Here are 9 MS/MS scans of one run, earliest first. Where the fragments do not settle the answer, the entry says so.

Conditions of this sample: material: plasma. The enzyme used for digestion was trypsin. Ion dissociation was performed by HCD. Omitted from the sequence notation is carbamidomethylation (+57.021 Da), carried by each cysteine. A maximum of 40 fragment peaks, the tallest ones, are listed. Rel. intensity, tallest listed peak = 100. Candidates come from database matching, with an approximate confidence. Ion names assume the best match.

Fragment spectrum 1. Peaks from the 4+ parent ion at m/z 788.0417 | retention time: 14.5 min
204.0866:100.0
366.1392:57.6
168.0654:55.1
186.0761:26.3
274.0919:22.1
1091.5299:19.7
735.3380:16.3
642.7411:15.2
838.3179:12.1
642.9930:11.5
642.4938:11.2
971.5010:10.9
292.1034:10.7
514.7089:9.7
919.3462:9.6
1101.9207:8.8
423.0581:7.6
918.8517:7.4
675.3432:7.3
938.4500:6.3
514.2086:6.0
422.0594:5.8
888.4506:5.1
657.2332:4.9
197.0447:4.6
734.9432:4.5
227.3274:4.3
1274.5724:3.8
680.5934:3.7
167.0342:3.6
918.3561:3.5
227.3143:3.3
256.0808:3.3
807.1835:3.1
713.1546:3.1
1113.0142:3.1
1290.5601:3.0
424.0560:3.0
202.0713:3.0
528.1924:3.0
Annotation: nothing assigned
Matches: unknown

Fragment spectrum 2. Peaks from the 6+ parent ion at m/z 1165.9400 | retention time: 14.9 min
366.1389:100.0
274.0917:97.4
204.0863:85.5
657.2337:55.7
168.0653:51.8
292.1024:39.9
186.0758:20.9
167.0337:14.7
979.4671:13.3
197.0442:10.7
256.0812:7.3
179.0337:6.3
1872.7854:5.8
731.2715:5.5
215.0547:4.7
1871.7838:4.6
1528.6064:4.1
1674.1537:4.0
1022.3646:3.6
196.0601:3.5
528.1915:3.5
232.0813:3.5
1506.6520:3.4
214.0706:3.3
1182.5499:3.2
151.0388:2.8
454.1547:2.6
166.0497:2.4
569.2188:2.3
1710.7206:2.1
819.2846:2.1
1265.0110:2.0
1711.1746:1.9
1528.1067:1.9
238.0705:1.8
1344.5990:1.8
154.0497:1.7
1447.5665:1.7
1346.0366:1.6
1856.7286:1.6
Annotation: nothing assigned
Matches: no confident match

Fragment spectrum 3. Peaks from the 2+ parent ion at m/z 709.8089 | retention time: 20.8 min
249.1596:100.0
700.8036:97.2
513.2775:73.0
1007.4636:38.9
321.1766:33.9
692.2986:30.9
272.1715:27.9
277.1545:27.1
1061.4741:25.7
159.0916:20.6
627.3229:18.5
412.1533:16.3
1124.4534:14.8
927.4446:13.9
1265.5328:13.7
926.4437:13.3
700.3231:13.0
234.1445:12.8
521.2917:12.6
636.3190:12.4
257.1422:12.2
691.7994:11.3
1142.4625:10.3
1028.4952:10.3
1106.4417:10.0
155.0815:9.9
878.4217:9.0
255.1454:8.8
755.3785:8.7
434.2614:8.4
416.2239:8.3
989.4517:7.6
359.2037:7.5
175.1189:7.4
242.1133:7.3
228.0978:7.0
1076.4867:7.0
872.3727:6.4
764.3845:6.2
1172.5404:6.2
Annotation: nothing assigned
Matches: none found

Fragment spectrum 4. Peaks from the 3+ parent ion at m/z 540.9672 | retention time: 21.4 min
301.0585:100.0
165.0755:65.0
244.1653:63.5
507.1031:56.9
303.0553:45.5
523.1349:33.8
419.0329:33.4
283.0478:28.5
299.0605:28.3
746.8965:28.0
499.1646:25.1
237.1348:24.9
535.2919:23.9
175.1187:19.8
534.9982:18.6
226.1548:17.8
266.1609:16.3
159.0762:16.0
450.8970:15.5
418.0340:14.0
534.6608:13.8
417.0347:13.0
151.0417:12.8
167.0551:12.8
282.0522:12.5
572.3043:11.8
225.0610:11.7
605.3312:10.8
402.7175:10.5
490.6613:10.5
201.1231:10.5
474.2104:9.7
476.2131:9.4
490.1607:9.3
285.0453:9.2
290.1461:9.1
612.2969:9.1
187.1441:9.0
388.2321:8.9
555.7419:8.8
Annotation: y2-H2O at 226.1548, y2 at 244.1653, p-NH3 3+ at 535.2919, y5 at 572.3043, y13 2+ at 746.8965
Matches:
#1 KGLRQGYFVEAQPK (60%)
#2 none of these (40%)

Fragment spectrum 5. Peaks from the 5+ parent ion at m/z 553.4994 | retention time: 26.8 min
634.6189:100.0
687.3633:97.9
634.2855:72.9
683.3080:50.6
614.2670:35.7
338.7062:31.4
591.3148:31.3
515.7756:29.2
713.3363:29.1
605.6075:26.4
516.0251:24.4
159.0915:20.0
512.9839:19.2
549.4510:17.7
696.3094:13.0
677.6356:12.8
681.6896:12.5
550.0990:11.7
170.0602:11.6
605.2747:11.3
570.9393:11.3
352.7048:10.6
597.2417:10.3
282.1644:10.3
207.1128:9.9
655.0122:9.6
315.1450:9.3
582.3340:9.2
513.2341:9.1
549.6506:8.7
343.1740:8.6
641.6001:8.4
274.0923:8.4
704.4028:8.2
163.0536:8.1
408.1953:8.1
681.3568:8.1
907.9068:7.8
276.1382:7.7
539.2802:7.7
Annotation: b6 2+ at 352.7048, p-NH3 5+ at 550.0990, y6 at 582.3340, b5 at 591.3148, y18 3+ at 655.0122, y19 3+ at 687.3633, b6 at 704.4028
Matches:
#1 TTM[Oxidation]KIIPFNRLTIGEGQQHHLGGAK (60%)
#2 none of these (40%)

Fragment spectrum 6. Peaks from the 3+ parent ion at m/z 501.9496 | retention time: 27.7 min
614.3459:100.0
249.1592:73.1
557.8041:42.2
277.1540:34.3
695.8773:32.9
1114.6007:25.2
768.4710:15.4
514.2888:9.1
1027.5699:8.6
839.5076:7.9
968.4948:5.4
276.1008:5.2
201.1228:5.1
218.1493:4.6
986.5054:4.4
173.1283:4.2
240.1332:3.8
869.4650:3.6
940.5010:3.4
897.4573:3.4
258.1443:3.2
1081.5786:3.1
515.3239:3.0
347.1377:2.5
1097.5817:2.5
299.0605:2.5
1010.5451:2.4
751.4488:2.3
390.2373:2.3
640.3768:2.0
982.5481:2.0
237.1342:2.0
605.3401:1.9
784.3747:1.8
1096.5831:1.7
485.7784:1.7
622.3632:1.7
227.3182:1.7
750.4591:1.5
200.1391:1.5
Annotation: y2-H2O at 200.1391, y2-NH3 at 201.1228, y2 at 218.1493, int ISG-H2O at 240.1332, a2 at 249.1592, int ISG at 258.1443, int SGM at 276.1008, b2 at 277.1540, int SGMA at 347.1377, b3 at 390.2373, y9 2+ at 485.7784, y10 2+ at 514.2888, y11 2+ at 557.8041, y12-H2O 2+ at 605.3401, y12 2+ at 614.3459, int PRPSLA at 622.3632, y13 2+ at 695.8773, y7-H2O at 750.4591, y7-NH3 at 751.4488, y7 at 768.4710, y8 at 839.5076, y10-NH3 at 1010.5451, y10 at 1027.5699, y11-H2O at 1096.5831, y11-NH3 at 1097.5817, y11 at 1114.6007
Matches:
#1 IYISGMAPRPSLAK (99%)
Backbone bonds with an ion: 8 of 13 | Order not shown by the fragments: P8-L12, A13-K14

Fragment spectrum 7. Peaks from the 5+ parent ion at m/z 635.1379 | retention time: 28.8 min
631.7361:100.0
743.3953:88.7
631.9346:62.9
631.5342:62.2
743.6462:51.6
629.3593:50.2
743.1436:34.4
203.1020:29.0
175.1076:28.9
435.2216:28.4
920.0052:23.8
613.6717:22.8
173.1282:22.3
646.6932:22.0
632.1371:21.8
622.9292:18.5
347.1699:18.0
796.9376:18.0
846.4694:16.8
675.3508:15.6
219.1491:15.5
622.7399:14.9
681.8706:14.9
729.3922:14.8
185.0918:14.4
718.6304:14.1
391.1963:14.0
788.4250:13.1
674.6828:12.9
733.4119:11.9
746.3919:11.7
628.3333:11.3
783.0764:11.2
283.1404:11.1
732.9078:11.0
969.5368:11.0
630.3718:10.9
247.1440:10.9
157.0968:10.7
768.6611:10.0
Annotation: a2 at 175.1076, b2-H2O at 185.0918, b2 at 203.1020, int VF-CO at 219.1491, int VF at 247.1440, int PGQ at 283.1404, y16 3+ at 613.6717, y6 at 629.3593, p-H2O 5+ at 631.5342, p-NH3 5+ at 631.7361, p-NH3 5+ iso1 at 631.9346, p-NH3 5+ iso2 at 632.1371, y17 3+ at 646.6932, y13 2+ at 732.9078, y13 2+ iso1 at 733.4119, y14-NH3 2+ at 788.4250, y14 2+ at 796.9376, y15 2+ at 846.4694, y16 2+ at 920.0052, y17 2+ at 969.5368
Matches:
#1 TTVM[Oxidation]VKNEDSLVFVQTDKSIYKPGQTVK (90%)
Backbone bonds with an ion: 7 of 27 | Order not shown by the fragments: V3-L11, T16-K22, P23-K28

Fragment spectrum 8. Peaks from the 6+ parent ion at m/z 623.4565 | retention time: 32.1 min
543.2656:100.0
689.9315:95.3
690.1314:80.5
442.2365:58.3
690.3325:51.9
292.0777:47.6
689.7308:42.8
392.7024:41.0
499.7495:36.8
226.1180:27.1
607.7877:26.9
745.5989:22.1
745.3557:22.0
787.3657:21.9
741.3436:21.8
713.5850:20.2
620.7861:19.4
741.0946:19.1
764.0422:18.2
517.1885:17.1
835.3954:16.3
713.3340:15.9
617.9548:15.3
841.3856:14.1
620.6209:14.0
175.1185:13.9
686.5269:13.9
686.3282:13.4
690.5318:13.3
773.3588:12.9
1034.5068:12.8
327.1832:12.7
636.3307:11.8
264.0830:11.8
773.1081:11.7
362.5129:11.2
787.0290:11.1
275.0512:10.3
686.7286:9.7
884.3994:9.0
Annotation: y1 at 175.1185, int PQ at 226.1180, a2 at 264.0830, b2 at 292.0777, y6 2+ at 327.1832, y10 3+ at 362.5129, y7 2+ at 392.7024, y8 2+ at 442.2365, y9 2+ at 499.7495, b4 at 517.1885, y10 2+ at 543.2656, y11 2+ at 607.7877, p-NH3 6+ at 620.6209, p-NH3 6+ iso1 at 620.7861, y6-NH3 at 636.3307, y21 3+ at 764.0422, b20 3+ at 787.0290, b20 3+ iso1 at 787.3657, b21 3+ at 841.3856, b22 3+ at 884.3994
Matches:
#1 MCPQLQQYEMHGPEGLRVGFYESDVMGRGHAR (90%)
Backbone bonds with an ion: 11 of 31 | Order not shown by the fragments: M1-C2, P3-Q4, L5-H11, G12-F20, G27-A31

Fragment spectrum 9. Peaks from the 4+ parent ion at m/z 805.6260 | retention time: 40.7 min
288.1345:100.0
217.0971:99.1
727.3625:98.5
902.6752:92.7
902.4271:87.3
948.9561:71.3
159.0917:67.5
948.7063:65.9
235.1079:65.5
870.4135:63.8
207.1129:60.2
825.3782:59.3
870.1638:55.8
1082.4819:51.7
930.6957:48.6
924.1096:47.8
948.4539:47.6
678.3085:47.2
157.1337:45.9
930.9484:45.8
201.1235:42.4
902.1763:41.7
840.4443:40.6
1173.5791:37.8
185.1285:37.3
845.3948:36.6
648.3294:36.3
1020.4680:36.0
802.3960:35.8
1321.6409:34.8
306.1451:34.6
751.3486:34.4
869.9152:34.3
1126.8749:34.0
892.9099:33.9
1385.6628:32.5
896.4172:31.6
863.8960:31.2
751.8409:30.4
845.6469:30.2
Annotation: W immonium at 159.0917, y5 at 678.3085, b12 2+ at 751.3486, y6 at 825.3782, b14 2+ at 863.8960, y7 at 896.4172, y9 at 1082.4819
Matches:
#1 DGWHSWPIAHQWPQGPSAVDAAFSWEEK (60%)
#2 none of these (40%)